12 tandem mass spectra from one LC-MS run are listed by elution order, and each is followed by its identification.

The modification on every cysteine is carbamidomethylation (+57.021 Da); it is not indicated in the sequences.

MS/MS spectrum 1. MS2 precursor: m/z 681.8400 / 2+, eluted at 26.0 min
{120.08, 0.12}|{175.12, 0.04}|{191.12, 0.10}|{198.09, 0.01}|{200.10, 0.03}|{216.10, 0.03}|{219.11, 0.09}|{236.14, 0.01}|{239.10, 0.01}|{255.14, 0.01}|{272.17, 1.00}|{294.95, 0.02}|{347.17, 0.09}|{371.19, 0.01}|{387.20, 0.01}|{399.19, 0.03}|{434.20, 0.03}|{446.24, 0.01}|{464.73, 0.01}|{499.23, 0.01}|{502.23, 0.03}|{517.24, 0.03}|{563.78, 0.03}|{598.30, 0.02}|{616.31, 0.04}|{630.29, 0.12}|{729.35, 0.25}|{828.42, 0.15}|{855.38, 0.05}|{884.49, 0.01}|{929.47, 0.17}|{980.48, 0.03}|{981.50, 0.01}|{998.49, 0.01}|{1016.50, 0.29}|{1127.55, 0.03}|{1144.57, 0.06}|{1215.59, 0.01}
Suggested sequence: FAQSTVVQDDPR (very high, 99%)
Chemical formula: C58H91N17O21 | Matched intensity: 90%
Matched peaks: 120.08: imm(F) | 175.12: y1+ | 191.12: a2+ | 198.09: internal-QS-H2O | 200.10: internal-AQ | 216.10: internal-QS | 219.11: b2+ | 255.14: y2-NH3+ | 272.17: y2+ | 347.17: b3+ | 387.20: y3+ | 434.20: b4+ | 502.23: y4+ | 517.24: b5-H2O+ | 563.78: y10-H2O++ | 616.31: b6-H2O+ | 630.29: y5+ | 729.35: y6+ | 828.42: y7+ | 929.47: y8+ | 998.49: y9-H2O+ | 1016.50: y9+ | 1144.57: y10+

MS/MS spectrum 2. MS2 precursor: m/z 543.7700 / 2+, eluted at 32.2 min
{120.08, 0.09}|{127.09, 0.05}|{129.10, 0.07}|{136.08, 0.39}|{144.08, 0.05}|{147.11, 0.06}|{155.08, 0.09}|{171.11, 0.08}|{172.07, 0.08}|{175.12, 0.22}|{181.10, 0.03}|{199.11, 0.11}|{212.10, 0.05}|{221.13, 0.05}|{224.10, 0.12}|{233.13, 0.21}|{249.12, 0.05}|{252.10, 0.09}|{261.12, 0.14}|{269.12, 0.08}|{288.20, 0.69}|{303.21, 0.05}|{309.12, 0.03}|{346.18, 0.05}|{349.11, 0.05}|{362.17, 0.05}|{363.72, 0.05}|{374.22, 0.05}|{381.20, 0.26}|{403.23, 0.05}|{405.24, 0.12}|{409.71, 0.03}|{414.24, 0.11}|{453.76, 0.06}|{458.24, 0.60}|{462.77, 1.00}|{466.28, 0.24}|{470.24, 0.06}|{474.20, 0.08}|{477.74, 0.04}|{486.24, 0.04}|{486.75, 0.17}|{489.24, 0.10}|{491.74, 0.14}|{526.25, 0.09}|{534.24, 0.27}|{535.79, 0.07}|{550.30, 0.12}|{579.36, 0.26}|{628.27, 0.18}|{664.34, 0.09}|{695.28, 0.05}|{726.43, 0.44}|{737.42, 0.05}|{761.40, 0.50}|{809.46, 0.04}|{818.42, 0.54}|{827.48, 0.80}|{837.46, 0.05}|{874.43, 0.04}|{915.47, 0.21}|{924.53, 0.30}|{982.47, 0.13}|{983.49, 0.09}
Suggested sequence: NGPGPNFDLR (very high, 99%)
Chemical formula: C47H71N15O15 | Matched intensity: 40%
Matched peaks: 120.08: imm(F) | 144.08: a2+ | 172.07: b2+ | 175.12: y1+ | 212.10: internal-GPG | 252.10: b3-NH3+ | 269.12: b3+ | 288.20: y2+ | 309.12: b4-NH3+ | 381.20: y6++ | 403.23: y3+ | 409.71: y7++ | 458.24: y8++ | 474.20: internal-PNFD | 477.74: y9-H2O++ | 486.75: y9++ | 550.30: y4+ | 628.27: internal-PGPNFD | 664.34: y5+ | 761.40: y6+ | 818.42: y7+ | 915.47: y8+

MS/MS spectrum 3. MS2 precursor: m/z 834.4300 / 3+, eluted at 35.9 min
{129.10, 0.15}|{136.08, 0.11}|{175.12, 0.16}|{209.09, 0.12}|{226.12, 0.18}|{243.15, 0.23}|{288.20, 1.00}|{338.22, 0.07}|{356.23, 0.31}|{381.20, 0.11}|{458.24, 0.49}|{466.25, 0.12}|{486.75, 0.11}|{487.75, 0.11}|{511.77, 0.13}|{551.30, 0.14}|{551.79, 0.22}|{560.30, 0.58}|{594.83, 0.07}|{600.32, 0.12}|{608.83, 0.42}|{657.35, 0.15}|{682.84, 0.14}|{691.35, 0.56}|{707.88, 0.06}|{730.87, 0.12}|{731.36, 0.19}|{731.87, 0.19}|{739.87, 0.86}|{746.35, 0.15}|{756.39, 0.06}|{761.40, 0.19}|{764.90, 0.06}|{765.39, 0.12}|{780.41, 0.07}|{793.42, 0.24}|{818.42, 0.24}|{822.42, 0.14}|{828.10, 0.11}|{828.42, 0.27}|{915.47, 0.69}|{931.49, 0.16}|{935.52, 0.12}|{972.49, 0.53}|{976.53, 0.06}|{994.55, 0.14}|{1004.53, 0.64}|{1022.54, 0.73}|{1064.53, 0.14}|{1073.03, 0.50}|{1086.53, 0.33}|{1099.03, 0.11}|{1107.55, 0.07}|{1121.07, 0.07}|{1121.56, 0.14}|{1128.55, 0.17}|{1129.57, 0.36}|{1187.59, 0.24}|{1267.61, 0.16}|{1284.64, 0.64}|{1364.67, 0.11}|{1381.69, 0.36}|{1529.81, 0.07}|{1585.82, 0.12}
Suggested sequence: [Acetyl]-ARALRYYSPPPTNGPGPNFDLR (very high, 99%)
Chemical formula: C113H169N33O32 | Matched intensity: 55%
Matched peaks: 136.08: imm(Y) | 175.12: y1+ | 288.20: y2+ | 381.20: y6++ | 458.24: y8++ | 486.75: y9++ | 551.79: b9-H2O++ | 600.32: b10-H2O++ | 682.84: y13-NH3++ | 691.35: y13++ | 730.87: y14-H2O++ | 731.36: y14-NH3++ | 731.87: y14-NH3++ M+1 | 739.87: y14++ | 756.39: b13-H2O++ | 761.40: y6+ | 765.39: b13++ | 818.42: y7+ | 828.42: precursor-H2O+++ | 915.47: y8+ | 972.49: y9+ | 1086.53: y10+ | 1099.03: b20-NH3++ | 1107.55: b20++ | 1187.59: y11+ | 1267.61: y12-NH3+ | 1284.64: y12+ | 1364.67: y13-NH3+ | 1381.69: y13+

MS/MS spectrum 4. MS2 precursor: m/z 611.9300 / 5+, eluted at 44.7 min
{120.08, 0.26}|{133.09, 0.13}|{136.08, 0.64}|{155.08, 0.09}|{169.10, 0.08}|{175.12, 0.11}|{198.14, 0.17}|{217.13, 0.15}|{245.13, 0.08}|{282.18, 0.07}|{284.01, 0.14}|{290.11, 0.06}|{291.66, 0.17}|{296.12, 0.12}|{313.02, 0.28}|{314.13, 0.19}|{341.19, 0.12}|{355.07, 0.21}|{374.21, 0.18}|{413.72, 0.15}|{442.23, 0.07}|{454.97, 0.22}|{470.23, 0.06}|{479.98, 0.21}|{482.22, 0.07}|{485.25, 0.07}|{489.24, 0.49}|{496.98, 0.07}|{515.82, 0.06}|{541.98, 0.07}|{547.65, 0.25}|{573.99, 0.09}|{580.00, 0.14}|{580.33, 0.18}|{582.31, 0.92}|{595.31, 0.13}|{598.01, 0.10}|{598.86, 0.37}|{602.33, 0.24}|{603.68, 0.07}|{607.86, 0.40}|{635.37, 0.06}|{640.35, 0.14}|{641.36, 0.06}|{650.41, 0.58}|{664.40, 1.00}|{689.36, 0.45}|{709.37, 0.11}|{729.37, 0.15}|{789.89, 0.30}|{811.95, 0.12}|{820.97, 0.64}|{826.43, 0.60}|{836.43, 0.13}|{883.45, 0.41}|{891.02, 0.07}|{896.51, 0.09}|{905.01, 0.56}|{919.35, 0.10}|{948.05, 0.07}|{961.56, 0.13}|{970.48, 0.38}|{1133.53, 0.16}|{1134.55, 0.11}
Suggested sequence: PRNKLPRPAPSLPTDPALYSGPFPFYR at M+1 (high, 90%)
Chemical formula: C144H216N38O36 | Matched intensity: 62%
Matched peaks: 120.08: imm(F) | 136.08: imm(Y) | 155.08: internal-GP | 169.10: internal-PA | 175.12: y1+ | 217.13: internal-PF-CO | 245.13: internal-PF | 282.18: internal-PAL | 291.66: y4++ | 296.12: internal-PTD-H2O | 314.13: internal-PTD | 413.72: y6++ | 442.23: y7++ | 482.22: internal-PTDPA | 485.25: y3+ | 515.82: b9++ | 547.65: b15+++ | 580.00: b16+++ | 580.33: b16+++ M+1 | 582.31: y4+ | 595.31: internal-PTDPAL | 598.86: b11-H2O++ | 603.68: b17+++ | 607.86: b11++ | 664.40: b12++ | 729.37: y5+ | 820.97: b15++ | 826.43: y6+ | 883.45: y7+ | 896.51: b17-NH3++ | 905.01: b17++ | 961.56: b18++ | 970.48: y8+

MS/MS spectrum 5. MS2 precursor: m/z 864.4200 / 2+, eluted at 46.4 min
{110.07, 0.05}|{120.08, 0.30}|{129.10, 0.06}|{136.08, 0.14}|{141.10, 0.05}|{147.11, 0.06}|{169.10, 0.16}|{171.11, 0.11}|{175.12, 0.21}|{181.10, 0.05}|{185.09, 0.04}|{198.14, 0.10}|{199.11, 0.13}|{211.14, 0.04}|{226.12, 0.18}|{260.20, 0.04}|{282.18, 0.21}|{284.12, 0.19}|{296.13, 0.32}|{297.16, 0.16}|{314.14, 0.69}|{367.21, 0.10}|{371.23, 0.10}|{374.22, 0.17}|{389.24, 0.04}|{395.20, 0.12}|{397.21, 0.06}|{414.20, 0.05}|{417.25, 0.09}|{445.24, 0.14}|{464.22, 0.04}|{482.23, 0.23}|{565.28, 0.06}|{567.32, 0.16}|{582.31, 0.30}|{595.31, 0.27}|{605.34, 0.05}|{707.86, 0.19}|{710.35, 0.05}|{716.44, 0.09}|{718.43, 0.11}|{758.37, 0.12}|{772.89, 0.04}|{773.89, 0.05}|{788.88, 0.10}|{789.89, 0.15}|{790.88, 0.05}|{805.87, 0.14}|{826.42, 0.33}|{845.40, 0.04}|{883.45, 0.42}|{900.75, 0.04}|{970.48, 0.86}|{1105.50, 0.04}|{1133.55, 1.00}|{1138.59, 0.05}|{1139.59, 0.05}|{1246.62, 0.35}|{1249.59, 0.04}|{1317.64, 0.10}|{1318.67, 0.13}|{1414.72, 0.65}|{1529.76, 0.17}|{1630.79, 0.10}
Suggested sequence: PTDPALYSGPFPFYR (high, 90%)
Chemical formula: C84H114N18O22 | Matched intensity: 75%
Matched peaks: 120.08: imm(F) | 136.08: imm(Y) | 141.10: internal-PA-CO | 169.10: internal-PA | 171.11: a2+ | 175.12: y1+ | 181.10: b2-H2O+ | 199.11: b2+ | 282.18: internal-PAL | 284.12: internal-DPA | 296.13: b3-H2O+ | 314.14: b3+ | 397.21: internal-DPAL | 445.24: internal-PALY | 464.22: b5-H2O+ | 482.23: b5+ | 565.28: y4-NH3+ | 567.32: a6+ | 582.31: y4+ | 595.31: b6+ | 707.86: y12++ | 758.37: b7+ | 826.42: y6+ | 845.40: b8+ | 883.45: y7+ | 970.48: y8+ | 1133.55: y9+ | 1246.62: y10+ | 1414.72: y12+ | 1529.76: y13+ | 1630.79: y14+

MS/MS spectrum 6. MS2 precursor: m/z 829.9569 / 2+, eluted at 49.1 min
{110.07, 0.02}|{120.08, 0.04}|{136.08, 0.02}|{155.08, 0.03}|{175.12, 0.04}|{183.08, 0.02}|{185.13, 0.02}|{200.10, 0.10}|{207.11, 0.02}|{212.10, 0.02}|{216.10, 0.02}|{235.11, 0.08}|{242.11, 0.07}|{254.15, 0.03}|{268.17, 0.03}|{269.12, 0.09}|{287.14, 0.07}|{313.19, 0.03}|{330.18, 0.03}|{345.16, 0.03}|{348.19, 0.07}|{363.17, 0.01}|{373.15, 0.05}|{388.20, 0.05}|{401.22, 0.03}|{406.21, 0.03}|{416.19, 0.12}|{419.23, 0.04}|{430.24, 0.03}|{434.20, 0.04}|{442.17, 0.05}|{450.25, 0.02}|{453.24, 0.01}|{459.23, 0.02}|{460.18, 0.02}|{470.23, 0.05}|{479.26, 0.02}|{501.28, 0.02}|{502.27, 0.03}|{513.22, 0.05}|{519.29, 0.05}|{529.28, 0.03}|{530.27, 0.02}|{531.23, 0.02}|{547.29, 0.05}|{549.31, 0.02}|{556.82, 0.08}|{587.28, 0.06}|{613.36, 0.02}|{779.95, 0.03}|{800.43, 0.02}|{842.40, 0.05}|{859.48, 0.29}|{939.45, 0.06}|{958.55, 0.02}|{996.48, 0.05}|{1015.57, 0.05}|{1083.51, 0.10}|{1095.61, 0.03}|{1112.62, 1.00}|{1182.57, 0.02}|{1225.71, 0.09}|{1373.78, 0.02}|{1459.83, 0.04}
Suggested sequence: AQSFLPGVPNVVAGFR (very high, 99%)
Chemical formula: C77H119N21O20 | Matched intensity: 71%
Matched peaks: 120.08: imm(F) | 155.08: internal-PG | 175.12: y1+ | 183.08: b2-NH3+ | 200.10: b2+ | 207.11: internal-SF-CO | 212.10: internal-PN | 216.10: internal-QS | 235.11: internal-SF | 254.15: internal-PGV | 268.17: internal-LPG | 269.12: b3-H2O+ | 287.14: b3+ | 313.19: internal-NVV | 330.18: internal-SFL-H2O | 345.16: internal-QSF-H2O | 348.19: internal-SFL | 363.17: internal-QSF | 406.21: a4+ | 416.19: b4-H2O+ | 430.24: y8++ | 434.20: b4+ | 450.25: y4+ | 519.29: a5+ | 529.28: b5-H2O+ | 547.29: b5+ | 549.31: y5+ | 556.82: y11++ | 613.36: y12++ | 800.43: b8+ | 859.48: y8+ | 958.55: y9+ | 1015.57: y10+ | 1112.62: y11+ | 1225.71: y12+

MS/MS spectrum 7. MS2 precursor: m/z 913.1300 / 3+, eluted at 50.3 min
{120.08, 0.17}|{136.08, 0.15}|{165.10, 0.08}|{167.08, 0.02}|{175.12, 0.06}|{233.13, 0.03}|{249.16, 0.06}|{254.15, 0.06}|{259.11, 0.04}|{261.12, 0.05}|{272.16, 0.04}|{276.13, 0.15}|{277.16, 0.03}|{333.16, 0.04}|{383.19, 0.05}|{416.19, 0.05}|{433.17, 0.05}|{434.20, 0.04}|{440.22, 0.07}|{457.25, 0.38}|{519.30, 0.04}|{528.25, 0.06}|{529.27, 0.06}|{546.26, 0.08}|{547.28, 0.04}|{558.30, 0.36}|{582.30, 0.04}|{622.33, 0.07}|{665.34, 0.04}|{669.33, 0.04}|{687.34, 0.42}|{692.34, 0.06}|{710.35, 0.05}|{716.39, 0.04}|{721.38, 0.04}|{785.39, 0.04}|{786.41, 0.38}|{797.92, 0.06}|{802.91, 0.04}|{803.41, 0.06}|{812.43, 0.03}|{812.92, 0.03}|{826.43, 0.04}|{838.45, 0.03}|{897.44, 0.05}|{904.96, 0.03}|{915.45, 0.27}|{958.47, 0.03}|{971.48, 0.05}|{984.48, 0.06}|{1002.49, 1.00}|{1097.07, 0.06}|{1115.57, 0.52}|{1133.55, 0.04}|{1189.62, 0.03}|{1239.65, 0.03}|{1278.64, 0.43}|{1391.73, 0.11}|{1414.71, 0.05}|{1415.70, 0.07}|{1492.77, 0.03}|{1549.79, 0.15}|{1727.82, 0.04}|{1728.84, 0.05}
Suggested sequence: [Carbamyl]-GWQLAASRFQGTLYLSEVETPNAR (very high, 99%)
Chemical formula: C121H185N35O38 | Matched intensity: 74%
Matched peaks: 120.08: imm(F) | 136.08: imm(Y) | 175.12: y1+ | 249.16: internal-LY-CO | 254.15: internal-GTL-H2O | 272.16: internal-GTL | 276.13: internal-FQ | 277.16: internal-LY | 333.16: internal-FQG | 434.20: internal-FQGT | 440.22: y4-NH3+ | 457.25: y4+ | 558.30: y5+ | 669.33: y6-H2O+ | 687.34: y6+ | 786.41: y7+ | 802.91: b14-H2O++ | 803.41: b14-H2O++ M+1 | 897.44: y8-H2O+ | 915.45: y8+ | 984.48: y9-H2O+ | 1002.49: y9+ | 1115.57: y10+ | 1278.64: y11+ | 1492.77: y13+ | 1549.79: y14+

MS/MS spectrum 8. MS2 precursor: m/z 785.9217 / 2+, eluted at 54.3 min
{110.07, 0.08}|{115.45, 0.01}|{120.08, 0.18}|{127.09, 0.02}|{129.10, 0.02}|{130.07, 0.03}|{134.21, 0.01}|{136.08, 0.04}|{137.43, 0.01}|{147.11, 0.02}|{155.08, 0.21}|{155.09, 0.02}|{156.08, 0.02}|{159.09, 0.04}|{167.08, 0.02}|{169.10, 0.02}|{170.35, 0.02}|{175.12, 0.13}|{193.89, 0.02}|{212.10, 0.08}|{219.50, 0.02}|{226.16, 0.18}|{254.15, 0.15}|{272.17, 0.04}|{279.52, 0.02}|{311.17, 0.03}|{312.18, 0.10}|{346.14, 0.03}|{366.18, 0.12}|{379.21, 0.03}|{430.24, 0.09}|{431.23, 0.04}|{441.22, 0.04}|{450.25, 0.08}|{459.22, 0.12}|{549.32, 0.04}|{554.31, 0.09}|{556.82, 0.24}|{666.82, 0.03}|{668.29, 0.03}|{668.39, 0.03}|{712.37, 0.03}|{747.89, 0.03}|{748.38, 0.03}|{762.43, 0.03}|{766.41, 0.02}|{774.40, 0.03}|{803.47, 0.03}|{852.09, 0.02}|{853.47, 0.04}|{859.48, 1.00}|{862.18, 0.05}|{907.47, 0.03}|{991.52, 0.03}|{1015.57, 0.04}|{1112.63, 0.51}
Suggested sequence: [Gln->pyro-Glu]-QSFLPGVPNVVAGFR (very high, 99%)
Chemical formula: C74H111N19O19 | Matched intensity: 70%
Matched peaks: 120.08: imm(F) | 127.09: internal-PG-CO | 155.08: internal-PG | 175.12: y1+ | 212.10: internal-PN | 254.15: internal-PGV | 311.17: internal-VPN | 346.14: b3+ | 379.21: y3+ | 430.24: y8++ | 431.23: a4+ | 441.22: b4-H2O+ | 450.25: y4+ | 459.22: b4+ | 549.32: y5+ | 556.82: y11++ | 712.37: b7+ | 762.43: y7+ | 859.48: y8+ | 1015.57: y10+ | 1112.63: y11+

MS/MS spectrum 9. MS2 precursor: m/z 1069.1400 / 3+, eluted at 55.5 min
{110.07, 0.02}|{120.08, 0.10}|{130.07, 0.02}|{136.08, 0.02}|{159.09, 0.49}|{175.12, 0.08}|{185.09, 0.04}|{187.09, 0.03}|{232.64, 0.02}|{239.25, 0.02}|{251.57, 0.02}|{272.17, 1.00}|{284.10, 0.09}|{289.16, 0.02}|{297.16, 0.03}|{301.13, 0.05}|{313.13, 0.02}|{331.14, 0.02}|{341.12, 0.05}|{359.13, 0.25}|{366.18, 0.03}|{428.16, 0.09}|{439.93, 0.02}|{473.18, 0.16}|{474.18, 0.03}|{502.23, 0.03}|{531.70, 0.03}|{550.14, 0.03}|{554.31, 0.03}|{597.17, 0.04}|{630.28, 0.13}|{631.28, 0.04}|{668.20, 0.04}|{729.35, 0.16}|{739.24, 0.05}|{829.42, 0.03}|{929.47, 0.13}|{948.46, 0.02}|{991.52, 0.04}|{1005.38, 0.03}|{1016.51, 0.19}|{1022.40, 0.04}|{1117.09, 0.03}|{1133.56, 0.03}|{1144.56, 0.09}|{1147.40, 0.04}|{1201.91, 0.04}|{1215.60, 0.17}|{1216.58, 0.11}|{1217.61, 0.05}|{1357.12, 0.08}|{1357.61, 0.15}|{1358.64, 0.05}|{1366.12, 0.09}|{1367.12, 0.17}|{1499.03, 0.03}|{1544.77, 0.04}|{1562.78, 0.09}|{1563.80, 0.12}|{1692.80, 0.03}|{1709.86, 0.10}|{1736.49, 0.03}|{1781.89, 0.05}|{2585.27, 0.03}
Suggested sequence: GWN[Deamidated]PSVCMNFCAAFLSFAQSTVVQDDPR (high, 85%)
Chemical formula: C140H205N37O44S3 | Matched intensity: 62%
Matched peaks: 120.08: imm(F) | 159.09: imm(W) | 175.12: y1+ | 185.09: internal-PS | 272.17: y2+ | 331.14: a3+ | 341.12: b3-H2O+ | 359.13: b3+ | 502.23: y4+ | 630.28: y5+ | 729.35: y6+ | 929.47: y8+ | 1016.51: y9+ | 1144.56: y10+ | 1215.60: y11+ | 1367.12: y24-NH3++ | 1544.77: y14-H2O+ | 1562.78: y14+ | 1692.80: y15-NH3+ | 1709.86: y15+

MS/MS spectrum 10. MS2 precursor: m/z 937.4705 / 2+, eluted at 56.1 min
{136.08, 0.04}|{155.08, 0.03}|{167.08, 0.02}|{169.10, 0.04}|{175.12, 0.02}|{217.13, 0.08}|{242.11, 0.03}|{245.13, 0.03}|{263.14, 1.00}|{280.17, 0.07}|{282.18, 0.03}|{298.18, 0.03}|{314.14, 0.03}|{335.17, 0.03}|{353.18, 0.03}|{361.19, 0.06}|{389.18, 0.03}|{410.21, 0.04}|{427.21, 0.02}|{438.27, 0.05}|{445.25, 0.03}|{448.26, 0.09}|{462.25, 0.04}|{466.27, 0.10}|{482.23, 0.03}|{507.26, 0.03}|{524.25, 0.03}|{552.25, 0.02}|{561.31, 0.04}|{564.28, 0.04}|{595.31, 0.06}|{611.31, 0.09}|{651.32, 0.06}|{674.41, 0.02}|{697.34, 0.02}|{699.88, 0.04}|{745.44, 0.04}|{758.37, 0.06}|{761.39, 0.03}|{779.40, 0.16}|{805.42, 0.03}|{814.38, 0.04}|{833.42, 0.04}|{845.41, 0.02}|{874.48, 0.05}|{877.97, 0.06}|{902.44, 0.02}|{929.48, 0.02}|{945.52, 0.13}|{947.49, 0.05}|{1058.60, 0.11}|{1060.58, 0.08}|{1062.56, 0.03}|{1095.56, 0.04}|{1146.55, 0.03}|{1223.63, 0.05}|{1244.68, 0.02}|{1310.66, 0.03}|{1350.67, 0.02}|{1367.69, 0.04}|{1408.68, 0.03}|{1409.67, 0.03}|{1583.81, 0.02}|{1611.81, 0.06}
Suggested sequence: PAPSLPTDPALYSGPFPF (very high, 99%)
Chemical formula: C91H128N18O25 | Matched intensity: 71%
Matched peaks: 136.08: imm(Y) | 155.08: internal-GP | 169.10: b2+ | 242.11: internal-SGP | 245.13: y2-H2O+ | 263.14: y2+ | 280.17: internal-PSL-H2O | 282.18: internal-PAL | 298.18: internal-PSL | 314.14: internal-PTD | 335.17: b4-H2O+ | 353.18: b4+ | 389.18: internal-SGPF | 410.21: y3+ | 438.27: a5+ | 445.25: internal-PALY | 448.26: b5-H2O+ | 466.27: b5+ | 482.23: internal-PTDPA | 507.26: y4+ | 564.28: y5+ | 595.31: internal-PTDPAL | 611.31: internal-PSLPTD | 651.32: y6+ | 761.39: b8-H2O+ | 779.40: b8+ | 814.38: y7+ | 929.48: b10-H2O+ | 947.49: b10+ | 1060.58: b11+ | 1095.56: y10+ | 1223.63: b12+ | 1310.66: b13+ | 1367.69: b14+ | 1408.68: y13+ | 1583.81: a16+ | 1611.81: b16+

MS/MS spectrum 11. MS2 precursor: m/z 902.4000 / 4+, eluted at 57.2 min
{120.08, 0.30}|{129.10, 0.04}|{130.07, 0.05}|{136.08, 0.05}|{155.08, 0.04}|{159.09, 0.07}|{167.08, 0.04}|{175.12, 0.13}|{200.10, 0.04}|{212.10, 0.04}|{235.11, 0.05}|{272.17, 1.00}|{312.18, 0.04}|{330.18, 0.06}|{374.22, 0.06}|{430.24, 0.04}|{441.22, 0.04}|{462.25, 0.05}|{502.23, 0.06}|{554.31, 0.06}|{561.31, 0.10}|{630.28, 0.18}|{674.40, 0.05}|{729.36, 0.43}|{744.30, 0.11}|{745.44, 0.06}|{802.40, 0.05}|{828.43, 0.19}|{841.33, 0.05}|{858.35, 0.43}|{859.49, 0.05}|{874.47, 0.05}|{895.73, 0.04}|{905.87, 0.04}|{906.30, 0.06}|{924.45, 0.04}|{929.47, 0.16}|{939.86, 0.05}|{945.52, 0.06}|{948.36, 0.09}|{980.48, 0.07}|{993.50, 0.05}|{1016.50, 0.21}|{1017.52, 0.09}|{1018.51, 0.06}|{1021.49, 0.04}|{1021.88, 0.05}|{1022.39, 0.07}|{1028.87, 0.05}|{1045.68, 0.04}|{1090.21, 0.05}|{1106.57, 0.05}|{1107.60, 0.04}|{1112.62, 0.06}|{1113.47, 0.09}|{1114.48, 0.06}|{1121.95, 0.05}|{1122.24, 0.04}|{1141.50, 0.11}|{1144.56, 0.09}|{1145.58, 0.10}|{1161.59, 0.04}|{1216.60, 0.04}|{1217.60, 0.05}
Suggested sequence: DRDGWNPSVCM[Oxidation]NFCAAFLSFAQSTVVQDDPR (high, 90%)
Chemical formula: C154H228N44O51S3 | Matched intensity: 50%
Matched peaks: 120.08: imm(F) | 159.09: imm(W) | 175.12: y1+ | 200.10: internal-AQ | 212.10: internal-NP | 235.11: internal-SF | 272.17: y2+ | 502.23: y4+ | 630.28: y5+ | 729.36: y6+ | 744.30: b6+ | 828.43: y7+ | 929.47: y8+ | 1016.50: y9+ | 1144.56: y10+

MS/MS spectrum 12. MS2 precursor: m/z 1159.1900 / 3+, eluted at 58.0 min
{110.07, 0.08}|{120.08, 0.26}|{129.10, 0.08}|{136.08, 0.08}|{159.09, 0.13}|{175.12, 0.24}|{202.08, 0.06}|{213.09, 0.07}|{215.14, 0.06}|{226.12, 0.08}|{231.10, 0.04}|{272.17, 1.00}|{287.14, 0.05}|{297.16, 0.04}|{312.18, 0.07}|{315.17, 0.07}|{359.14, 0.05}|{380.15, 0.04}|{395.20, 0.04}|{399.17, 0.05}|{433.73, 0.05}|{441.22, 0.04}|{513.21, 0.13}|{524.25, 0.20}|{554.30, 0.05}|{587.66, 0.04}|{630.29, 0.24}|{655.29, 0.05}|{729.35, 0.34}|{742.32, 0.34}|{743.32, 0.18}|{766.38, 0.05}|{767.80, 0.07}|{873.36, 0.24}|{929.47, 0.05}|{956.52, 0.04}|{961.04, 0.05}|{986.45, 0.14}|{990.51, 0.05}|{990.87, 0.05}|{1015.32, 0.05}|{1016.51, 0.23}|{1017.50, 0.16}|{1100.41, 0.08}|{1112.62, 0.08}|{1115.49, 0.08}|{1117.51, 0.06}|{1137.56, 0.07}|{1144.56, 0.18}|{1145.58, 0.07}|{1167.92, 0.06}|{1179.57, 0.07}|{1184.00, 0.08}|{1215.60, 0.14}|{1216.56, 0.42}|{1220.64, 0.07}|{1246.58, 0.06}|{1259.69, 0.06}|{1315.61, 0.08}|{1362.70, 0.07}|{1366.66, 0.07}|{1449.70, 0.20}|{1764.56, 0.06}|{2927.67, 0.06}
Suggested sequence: RDGWNPSVCMNFCAAFLSFAQSTVVQDDPR (high, 90%)
Chemical formula: C150H223N43O47S3 | Matched intensity: 42%
Matched peaks: 120.08: imm(F) | 159.09: imm(W) | 175.12: y1+ | 213.09: internal-DP | 272.17: y2+ | 287.14: internal-AQS | 359.14: internal-DGW | 630.29: y5+ | 729.35: y6+ | 929.47: y8+ | 1016.51: y9+ | 1144.56: y10+ | 1215.60: y11+ | 1449.70: y13+

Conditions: Sample source (organism): Homo sapiens. Fragment ions were generated by HCD.